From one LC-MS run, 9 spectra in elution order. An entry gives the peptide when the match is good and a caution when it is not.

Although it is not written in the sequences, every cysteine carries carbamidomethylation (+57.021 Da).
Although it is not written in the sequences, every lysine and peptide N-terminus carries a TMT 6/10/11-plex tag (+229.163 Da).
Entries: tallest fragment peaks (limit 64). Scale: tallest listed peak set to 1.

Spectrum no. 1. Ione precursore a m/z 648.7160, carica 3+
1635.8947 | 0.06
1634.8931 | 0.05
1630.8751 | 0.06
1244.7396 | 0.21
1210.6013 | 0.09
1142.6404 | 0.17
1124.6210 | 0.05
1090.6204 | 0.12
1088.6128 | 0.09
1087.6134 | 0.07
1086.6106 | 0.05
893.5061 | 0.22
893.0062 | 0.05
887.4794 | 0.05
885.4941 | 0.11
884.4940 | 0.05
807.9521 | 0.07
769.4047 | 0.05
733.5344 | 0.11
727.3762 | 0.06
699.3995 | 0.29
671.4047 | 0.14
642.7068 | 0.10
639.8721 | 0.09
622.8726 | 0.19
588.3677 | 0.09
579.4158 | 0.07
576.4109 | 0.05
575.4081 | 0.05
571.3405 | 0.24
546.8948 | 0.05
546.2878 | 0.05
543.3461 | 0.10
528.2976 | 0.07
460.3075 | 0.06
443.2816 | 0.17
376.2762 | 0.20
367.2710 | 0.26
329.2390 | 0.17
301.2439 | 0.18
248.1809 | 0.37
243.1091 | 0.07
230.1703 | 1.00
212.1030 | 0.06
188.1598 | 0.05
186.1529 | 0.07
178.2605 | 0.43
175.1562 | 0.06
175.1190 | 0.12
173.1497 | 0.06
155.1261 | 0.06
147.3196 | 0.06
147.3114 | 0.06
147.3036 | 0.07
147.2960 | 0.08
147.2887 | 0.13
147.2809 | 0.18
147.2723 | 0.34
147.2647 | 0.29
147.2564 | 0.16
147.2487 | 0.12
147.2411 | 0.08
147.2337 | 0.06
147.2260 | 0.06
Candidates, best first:
#1 VNQQPNANDKK isolated at M+1 99%
Labelled peaks:
whole tag	230.1703
a1+	301.2439
b1+	329.2390
y2++	367.2710
y1+	376.2762
b2+	443.2816
a3+	543.3461
b3+	571.3405
y7++	622.8726
precursor-NH3+++	642.7068
a4+	671.4047
b4+	699.3995
y2+	733.5344
y10++	807.9521
b9+	1210.6013
y7+	1244.7396

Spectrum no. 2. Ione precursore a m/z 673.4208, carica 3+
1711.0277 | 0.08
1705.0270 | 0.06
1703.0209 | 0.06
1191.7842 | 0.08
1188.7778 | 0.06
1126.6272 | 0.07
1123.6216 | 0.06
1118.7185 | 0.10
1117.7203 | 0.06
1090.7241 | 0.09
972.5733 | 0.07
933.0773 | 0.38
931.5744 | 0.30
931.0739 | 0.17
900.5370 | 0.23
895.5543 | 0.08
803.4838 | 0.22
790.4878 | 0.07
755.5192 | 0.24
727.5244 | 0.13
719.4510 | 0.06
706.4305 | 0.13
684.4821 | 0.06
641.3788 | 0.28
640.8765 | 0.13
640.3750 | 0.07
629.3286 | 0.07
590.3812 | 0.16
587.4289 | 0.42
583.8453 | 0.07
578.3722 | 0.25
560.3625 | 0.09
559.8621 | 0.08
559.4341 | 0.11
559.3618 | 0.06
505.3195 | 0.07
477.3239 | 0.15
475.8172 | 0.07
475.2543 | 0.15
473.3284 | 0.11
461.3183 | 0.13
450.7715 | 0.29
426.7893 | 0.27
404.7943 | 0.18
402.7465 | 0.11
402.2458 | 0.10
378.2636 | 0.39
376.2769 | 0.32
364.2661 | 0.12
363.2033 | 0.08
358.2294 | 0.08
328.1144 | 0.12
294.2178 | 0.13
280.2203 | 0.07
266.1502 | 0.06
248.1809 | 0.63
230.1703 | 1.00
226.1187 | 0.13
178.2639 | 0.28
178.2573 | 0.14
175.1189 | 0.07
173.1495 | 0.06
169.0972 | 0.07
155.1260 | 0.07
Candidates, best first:
#1 KPAPPPAPPQTTK isolated at M+1 99%
Labelled peaks:
whole tag	230.1703
internal-PAP	266.1502
b1++	294.2178
internal-PAPP	363.2033
y1+	376.2769
b3++	378.2636
y5++	402.2458
y5++ iso1	402.7465
b4++	426.7893
y6++	450.7715
y2+	477.3239
b7++	559.3618
a1+	559.4341
b7++ iso1	559.8621
y3-H2O+	560.3625
y3+	578.3722
b1+	587.4289
b2+	684.4821
y4+	706.4305
a3+	727.5244
b3+	755.5192
y5+	803.4838
y6+	900.5370
b7+	1117.7203
b7+ iso1	1118.7185

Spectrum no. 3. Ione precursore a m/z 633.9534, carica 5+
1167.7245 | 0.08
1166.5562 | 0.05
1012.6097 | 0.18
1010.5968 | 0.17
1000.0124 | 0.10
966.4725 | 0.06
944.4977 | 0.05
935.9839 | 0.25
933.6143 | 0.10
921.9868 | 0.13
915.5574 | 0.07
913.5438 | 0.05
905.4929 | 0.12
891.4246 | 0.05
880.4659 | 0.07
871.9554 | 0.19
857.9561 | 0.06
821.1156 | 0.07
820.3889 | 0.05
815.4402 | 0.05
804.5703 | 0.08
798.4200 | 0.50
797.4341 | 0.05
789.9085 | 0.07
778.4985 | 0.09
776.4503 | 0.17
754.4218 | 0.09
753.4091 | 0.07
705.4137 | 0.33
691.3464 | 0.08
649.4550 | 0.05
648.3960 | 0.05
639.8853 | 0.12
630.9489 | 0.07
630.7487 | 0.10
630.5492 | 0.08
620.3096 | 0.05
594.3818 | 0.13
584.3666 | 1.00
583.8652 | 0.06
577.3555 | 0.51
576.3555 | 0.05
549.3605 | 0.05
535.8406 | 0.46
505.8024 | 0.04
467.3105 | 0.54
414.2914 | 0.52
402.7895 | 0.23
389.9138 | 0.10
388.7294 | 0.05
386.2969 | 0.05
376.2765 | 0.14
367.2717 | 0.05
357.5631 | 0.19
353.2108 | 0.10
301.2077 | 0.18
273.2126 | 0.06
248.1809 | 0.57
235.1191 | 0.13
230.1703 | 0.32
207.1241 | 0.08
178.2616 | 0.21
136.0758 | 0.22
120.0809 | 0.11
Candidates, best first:
#1 ARALYQAEASSTDFQQPHEAKK isolated at M+2 75%
#2 something else 25%
Labelled peaks:
F immonium	120.0809
Y immonium	136.0758
whole tag	230.1703
a1+	273.2126
b1+	301.2077
y5+++	357.5631
y2++	367.2717
y1+	376.2765
y6+++	389.9138
y3++	402.7895
y4++	467.3105
y5++	535.8406
y6++	584.3666
y7-NH3++	639.8853
y7++	648.3960
y3+	804.5703
y4+	933.6143
y6+	1167.7245

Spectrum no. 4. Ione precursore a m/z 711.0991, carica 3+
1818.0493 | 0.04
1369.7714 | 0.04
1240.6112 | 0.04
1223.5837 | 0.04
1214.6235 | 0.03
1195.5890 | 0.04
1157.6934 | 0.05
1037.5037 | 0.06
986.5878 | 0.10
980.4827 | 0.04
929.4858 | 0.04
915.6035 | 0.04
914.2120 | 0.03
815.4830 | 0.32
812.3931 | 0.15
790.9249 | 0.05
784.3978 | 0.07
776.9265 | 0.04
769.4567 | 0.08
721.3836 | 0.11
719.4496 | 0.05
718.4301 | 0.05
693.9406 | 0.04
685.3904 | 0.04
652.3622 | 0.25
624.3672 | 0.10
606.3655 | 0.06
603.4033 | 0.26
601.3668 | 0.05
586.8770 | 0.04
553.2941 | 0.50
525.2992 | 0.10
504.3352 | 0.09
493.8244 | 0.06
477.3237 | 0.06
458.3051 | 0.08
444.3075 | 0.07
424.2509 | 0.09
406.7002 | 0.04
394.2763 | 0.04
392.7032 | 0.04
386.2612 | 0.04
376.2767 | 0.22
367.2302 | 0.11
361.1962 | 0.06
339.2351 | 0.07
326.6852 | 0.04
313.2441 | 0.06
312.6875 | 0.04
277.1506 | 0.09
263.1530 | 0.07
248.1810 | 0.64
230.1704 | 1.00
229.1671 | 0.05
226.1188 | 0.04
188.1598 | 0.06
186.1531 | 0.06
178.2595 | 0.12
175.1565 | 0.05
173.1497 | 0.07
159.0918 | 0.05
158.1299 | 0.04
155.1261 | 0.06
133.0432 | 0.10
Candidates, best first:
#1 KLSQAPAQELETK isolated at M+1 90%
Labelled peaks:
whole tag	230.1704
y1+	376.2767
b3++	394.2763
b4++	458.3051
y2+	477.3237
b5++	493.8244
y3+	606.3655
y4+	719.4496
b4+	915.6035

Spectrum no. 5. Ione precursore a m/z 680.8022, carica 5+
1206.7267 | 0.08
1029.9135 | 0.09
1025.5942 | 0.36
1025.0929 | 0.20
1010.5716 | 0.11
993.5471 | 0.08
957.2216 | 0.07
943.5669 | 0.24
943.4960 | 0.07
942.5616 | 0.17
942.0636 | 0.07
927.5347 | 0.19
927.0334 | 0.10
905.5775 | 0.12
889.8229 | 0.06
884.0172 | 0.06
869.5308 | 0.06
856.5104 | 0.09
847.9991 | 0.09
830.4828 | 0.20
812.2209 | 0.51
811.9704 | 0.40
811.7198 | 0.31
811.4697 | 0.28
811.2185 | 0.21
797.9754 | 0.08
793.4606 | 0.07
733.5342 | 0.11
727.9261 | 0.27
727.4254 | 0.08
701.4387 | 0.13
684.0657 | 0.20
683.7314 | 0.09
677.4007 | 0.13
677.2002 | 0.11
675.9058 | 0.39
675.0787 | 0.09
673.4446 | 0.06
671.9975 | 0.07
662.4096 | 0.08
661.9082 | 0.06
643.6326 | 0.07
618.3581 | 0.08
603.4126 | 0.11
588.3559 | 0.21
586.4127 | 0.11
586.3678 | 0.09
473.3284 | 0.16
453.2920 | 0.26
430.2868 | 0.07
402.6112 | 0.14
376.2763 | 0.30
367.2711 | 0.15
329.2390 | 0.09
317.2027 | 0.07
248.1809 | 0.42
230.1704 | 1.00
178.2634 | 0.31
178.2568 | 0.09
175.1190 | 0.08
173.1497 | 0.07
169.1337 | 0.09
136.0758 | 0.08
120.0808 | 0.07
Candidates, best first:
#1 SLTGIEYKPVSATGSEDKDKK isolated at M+1 99%
Labelled peaks:
Y immonium	136.0758
whole tag	230.1704
b1+	317.2027
y2++	367.2711
y1+	376.2763
y4+++	402.6112
b2+	430.2868
b4+	588.3559
y4++	603.4126
y11+++	618.3581
a5+	673.4446
b8++	675.9058
precursor-NH3^5	677.2002
precursor-NH3^5 iso1	677.4007
y13+++	683.7314
y13+++ iso1	684.0657
b5+	701.4387
y2+	733.5342
b6+	830.4828
y9++	847.9991
y11++	927.0334
y11++ iso1	927.5347
b7+	993.5471
y13++	1025.0929
y13++ iso1	1025.5942

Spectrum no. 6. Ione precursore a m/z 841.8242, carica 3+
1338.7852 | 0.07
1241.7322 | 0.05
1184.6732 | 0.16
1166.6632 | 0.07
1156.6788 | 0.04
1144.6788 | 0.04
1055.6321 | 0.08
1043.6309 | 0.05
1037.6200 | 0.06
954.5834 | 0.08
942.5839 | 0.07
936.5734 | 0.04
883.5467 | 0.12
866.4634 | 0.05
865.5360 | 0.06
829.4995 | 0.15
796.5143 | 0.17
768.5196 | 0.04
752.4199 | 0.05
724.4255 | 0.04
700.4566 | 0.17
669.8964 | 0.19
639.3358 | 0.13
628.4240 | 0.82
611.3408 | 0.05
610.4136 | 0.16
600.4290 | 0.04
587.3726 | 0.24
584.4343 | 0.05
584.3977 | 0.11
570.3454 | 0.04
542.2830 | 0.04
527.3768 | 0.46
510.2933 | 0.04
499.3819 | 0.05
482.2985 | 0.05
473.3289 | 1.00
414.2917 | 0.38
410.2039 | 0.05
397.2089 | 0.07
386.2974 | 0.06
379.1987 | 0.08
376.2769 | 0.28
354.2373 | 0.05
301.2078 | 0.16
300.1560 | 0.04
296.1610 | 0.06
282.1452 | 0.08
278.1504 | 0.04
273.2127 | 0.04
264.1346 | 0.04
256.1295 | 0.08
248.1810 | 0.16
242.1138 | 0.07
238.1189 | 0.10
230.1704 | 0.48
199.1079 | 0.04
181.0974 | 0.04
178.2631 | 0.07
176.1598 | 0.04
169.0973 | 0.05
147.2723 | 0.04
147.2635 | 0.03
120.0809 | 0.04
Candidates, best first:
#1 ALITPASATEPPTTLELNPK isolated at M+1 99%
Labelled peaks:
internal-PA	169.0973
internal-TP-H2O	181.0974
internal-TP	199.1079
whole tag	230.1704
internal-PAS-H2O	238.1189
internal-PAS	256.1295
a1+	273.2127
internal-PPT-H2O	278.1504
internal-PTT-H2O	282.1452
internal-PPT	296.1610
internal-PTT	300.1560
b1+	301.2078
y1+	376.2769
a2+	386.2974
internal-PPTT	397.2089
b2+	414.2917
y2+	473.3289
a3+	499.3819
internal-PPTTL	510.2933
b3+	527.3768
internal-PTTLE	542.2830
y3-NH3+	570.3454
y3+	587.3726
a4+	600.4290
b4-H2O+	610.4136
b4+	628.4240
internal-PPTTLE	639.3358
y10++	669.8964
y4+	700.4566
a6+	768.5196
b6+	796.5143
y5+	829.4995
b7-H2O+	865.5360
b7+	883.5467
b8-H2O+	936.5734
y6+	942.5839
b8+	954.5834
b9-H2O+	1037.6200
y7+	1043.6309
b9+	1055.6321
y8+	1144.6788
a10+	1156.6788
b10-H2O+	1166.6632
b10+	1184.6732
y9+	1241.7322
y10+	1338.7852

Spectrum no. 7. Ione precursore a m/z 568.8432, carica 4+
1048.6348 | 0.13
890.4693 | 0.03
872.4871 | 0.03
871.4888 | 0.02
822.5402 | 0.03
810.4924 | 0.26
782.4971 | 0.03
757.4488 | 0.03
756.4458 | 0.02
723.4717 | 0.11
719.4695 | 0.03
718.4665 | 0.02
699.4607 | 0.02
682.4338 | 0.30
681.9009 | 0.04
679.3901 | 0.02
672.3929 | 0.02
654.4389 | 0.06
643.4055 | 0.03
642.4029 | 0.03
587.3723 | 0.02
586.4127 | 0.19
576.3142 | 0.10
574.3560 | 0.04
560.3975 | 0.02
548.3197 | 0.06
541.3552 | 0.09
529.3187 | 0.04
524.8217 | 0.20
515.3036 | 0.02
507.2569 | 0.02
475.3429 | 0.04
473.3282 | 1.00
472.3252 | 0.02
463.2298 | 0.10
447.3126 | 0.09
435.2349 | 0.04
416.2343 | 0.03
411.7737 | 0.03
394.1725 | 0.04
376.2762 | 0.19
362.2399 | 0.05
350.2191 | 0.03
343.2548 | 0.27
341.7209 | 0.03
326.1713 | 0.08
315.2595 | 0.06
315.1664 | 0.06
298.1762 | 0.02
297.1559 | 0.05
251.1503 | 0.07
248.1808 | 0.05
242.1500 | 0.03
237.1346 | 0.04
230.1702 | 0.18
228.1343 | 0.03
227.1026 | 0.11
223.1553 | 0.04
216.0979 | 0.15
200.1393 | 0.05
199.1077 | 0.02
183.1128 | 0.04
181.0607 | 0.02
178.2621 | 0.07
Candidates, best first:
#1 LPEIQVSQVPEVHLPK isolated at M+1 99%
Labelled peaks:
internal-PE-CO	199.1077
internal-QV-CO	200.1393
internal-SQ	216.0979
internal-HL-CO	223.1553
internal-PE	227.1026
internal-QV	228.1343
whole tag	230.1702
internal-VH	237.1346
internal-IQ	242.1500
internal-HL	251.1503
internal-QVS-H2O	297.1559
internal-QVS	315.1664
a1+	315.2595
internal-VPE	326.1713
b1+	343.2548
y7+++	350.2191
y4++	362.2399
y1+	376.2762
y5++	411.7737
internal-PEVH	463.2298
y2+	473.3282
y7++	524.8217
a3+	541.3552
y8++	574.3560
internal-PEVHL	576.3142
y3+	586.4127
a4+	654.4389
y10++	681.9009
b4+	682.4338
y4+	723.4717
a5+	782.4971
b5+	810.4924
y5+	822.5402
y7+	1048.6348

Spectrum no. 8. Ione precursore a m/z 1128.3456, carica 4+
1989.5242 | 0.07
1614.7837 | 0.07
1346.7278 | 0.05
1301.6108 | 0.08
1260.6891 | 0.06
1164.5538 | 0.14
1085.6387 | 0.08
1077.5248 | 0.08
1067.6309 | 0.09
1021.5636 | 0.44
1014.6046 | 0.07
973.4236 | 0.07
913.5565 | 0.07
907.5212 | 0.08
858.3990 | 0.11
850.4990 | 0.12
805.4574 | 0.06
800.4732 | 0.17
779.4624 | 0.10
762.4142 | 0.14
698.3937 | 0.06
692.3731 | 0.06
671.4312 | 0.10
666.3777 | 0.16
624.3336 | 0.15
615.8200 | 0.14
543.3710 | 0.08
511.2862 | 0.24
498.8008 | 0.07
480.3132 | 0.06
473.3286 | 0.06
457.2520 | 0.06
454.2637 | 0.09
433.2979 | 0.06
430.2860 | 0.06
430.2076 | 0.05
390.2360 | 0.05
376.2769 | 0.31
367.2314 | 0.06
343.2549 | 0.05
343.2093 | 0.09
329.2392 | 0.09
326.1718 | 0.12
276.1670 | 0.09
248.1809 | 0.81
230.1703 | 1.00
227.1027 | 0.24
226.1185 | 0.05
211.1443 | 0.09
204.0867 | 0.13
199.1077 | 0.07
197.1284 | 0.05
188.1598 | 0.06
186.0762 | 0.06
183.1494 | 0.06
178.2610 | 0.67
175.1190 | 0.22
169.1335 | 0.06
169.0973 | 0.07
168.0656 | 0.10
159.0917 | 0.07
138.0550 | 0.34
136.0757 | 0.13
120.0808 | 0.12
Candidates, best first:
#1 VTIQELTAPLLTTAQAKPGETQEEEAHSGEEPFIETR isolated at M+1 90%
Labelled peaks:
F immonium	120.0808
y1+	175.1190
whole tag	230.1703
y2+	276.1670
b1+	329.2392
b2+	430.2860
b3+	543.3710
b4+	671.4312
y6+	762.4142
b5+	800.4732
b6+	913.5565
b7+	1014.6046
b8-H2O+	1067.6309
y9+	1077.5248
b8+	1085.6387
y10+	1164.5538
y11+	1301.6108

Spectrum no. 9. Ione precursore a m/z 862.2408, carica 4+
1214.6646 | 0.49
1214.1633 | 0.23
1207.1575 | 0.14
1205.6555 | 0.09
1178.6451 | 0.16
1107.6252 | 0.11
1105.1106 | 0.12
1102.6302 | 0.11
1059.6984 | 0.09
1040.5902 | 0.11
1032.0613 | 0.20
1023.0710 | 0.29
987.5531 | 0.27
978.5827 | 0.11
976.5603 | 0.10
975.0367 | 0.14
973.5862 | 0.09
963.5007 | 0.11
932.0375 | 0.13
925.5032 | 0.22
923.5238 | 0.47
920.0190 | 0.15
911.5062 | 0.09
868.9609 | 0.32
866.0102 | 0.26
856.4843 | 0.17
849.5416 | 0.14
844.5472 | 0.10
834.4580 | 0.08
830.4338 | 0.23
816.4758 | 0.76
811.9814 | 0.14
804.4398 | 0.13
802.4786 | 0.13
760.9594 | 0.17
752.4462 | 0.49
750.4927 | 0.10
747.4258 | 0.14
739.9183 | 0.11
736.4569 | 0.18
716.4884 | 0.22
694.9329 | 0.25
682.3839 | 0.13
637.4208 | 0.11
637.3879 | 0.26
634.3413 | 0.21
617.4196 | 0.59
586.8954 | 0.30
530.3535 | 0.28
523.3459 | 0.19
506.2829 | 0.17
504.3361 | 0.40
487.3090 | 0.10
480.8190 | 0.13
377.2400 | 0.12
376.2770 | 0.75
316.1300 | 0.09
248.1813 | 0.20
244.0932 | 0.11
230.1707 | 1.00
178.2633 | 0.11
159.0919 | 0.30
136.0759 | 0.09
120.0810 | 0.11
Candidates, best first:
#1 YKPIVLTDDQVDQALWEEQVLQK 90%
Labelled peaks:
Y immonium	136.0759
W immonium	159.0919
whole tag	230.1707
internal-DQ	244.0932
internal-WE	316.1300
y1+	376.2770
b4++	480.8190
y2-NH3+	487.3090
y2+	504.3361
b5++	530.3535
b6++	586.8954
y3+	617.4196
b7++	637.4208
b8++	694.9329
y4+	716.4884
b2+	750.4927
b9++	752.4462
b10++	816.4758
y5+	844.5472
b11++	866.0102
b12++	923.5238
y6+	973.5862
b13++	987.5531
b14++	1023.0710
b5+	1059.6984
y7+	1102.6302

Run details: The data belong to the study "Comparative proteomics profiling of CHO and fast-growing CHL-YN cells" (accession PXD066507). Organism: Cricetulus griseus. Sample details: tmt channels: CHO-K1-IgG cells, CHL-YN-IgG cells, lung tissue (triplicates); fraction: 12. Cleavage enzyme: trypsin. Acquisition: HCD on Orbitrap Fusion Lumos.